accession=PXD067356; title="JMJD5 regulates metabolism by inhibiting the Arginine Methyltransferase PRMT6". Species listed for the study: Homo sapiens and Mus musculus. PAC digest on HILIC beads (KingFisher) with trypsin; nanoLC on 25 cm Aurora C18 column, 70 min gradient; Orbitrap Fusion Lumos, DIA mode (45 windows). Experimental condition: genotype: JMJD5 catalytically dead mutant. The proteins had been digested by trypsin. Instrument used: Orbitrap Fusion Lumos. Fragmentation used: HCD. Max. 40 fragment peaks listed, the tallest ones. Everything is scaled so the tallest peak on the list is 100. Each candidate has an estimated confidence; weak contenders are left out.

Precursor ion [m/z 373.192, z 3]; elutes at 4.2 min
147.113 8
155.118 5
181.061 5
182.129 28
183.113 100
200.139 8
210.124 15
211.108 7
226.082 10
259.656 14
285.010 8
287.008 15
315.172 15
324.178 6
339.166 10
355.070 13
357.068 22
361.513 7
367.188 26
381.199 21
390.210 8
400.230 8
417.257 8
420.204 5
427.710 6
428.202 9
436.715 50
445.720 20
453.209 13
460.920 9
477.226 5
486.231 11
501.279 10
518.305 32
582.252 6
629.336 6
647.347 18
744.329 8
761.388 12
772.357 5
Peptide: QVENETRNK (prob. 99%)
Mods: none
Formula: C44H76N16O18
Monoisotopic mass: 1116.5523 Da
Backbone bonds with an ion: 6 of 8
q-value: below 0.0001
Observed mass: 1116.554 Da
Identified fragments:
436.72  y_7-18^2
518.31  y_4
367.19  precursor-18^3
381.20  y_6^2
445.72  y_7^2
647.35  y_5
315.17  y_5-18^2
210.12  b_2-18
259.66  y_4^2
453.21  b_4-18
761.39  y_6
486.23  b_8^2
339.17  b_3-18
501.28  y_4-17
147.11  y_1
400.23  y_3-17
200.14  a_2
417.26  y_3
211.11  b_2-17
324.18  y_5^2
629.34  y_5-18
582.25  b_5-18
420.20  b_7-18^2
477.23  b_8-18^2